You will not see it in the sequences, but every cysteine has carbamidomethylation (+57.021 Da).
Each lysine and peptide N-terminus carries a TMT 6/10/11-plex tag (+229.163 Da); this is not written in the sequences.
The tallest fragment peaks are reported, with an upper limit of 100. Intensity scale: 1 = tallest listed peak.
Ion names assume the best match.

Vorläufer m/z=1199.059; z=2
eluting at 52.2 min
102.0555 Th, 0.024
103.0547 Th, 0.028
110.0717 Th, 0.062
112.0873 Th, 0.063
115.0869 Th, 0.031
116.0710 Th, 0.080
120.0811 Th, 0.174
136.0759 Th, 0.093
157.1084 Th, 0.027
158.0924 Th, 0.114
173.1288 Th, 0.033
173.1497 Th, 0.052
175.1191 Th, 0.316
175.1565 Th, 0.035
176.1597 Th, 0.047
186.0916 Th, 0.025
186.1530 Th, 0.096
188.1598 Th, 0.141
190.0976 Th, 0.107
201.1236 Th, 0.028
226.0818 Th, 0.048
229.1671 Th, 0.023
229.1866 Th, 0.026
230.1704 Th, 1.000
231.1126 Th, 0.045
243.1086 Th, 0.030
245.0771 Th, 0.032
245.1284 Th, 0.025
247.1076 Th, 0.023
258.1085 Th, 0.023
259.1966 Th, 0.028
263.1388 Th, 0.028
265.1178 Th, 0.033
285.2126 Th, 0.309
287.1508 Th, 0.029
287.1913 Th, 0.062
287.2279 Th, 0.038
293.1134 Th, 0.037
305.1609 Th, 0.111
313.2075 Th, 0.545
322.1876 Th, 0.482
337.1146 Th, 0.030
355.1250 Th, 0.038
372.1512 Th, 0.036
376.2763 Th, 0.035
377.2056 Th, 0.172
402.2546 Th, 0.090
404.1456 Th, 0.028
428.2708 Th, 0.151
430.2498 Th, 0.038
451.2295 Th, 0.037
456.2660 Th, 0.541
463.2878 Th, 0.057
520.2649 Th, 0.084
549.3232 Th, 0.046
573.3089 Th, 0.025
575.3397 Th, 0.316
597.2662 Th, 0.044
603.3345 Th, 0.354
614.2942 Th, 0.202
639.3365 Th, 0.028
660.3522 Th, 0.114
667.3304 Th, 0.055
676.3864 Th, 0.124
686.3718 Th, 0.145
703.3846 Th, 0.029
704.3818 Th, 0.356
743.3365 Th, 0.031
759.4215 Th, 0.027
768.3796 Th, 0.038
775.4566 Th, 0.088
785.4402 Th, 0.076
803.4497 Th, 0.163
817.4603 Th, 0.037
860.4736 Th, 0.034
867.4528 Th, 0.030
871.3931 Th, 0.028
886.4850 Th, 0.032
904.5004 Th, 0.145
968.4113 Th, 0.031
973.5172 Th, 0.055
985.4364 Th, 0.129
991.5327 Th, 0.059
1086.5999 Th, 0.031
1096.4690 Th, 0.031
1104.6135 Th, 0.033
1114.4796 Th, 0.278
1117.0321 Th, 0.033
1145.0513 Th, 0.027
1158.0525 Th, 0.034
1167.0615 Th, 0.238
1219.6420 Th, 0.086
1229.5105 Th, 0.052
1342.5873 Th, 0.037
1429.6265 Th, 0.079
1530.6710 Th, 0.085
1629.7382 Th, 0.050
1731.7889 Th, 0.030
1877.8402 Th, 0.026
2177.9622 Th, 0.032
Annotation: 230.17 (tag ion); 456.27 (b2-CH4SO+); 322.19 (y2+); 704.38 (b4-CH4SO+); 603.33 (b3-CH4SO+); 175.12 (y1+); 1114.48 (y8+); 1167.06 (precursor-CH4SO++); 614.29 (y4+); 120.08 (imm. F); 377.21 (b1+); 803.45 (b5-CH4SO+); 904.50 (b6-CH4SO+); 985.44 (y7+); 158.09 (y1-NH3+); 305.16 (y2-NH3+); 136.08 (imm. Y); 1219.64 (b9-CH4SO+); 1530.67 (y12+); 520.26 (b2+); 1429.63 (y11+); 112.09 (imm. R-NH3); 991.53 (b7-CH4SO+); 667.33 (b3+); 1229.51 (y9+); 1629.74 (y13+); 597.27 (y4-NH3+); 768.38 (b4+); 451.23 (y3+); 1342.59 (y10+); 372.15 (ENQ internal); 1104.61 (b8-CH4SO+); 1096.47 (y8-H2O+); 968.41 (y7-NH3+); 743.34 (y5+); 867.45 (b5+); 639.34 (a3+); 871.39 (y6+); 157.11 (y1-H2O+); 1877.84 (y15+); 102.06 (imm. E)
Ranking:
* M(ox)E(me)FTVTSLDENQEYEFR: 90%
Formula: C102[13C]4H158N23[15N]O37S
Bond coverage: 16 of 16
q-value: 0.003
From protein: Titin (Ttn, A2ASS6)
Location: 20349-20365
Organism: Mus musculus
Order not shown by the fragments: none

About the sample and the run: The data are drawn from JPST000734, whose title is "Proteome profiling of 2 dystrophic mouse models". Sample: Mus musculus. Conditions of this sample: strain: C57BL/6 background; material: tibialis anterior muscle; health: mixed: healthy and Duchenne muscular dystrophy models; time: 80 weeks of age; multiplexed genotypes: wild type, mdx, mdx52 (3 mice each); fraction: IEF fraction 20. Proteolysis was carried out with trypsin. Mass spectrometer: Q Exactive. Fragmentation method: HCD.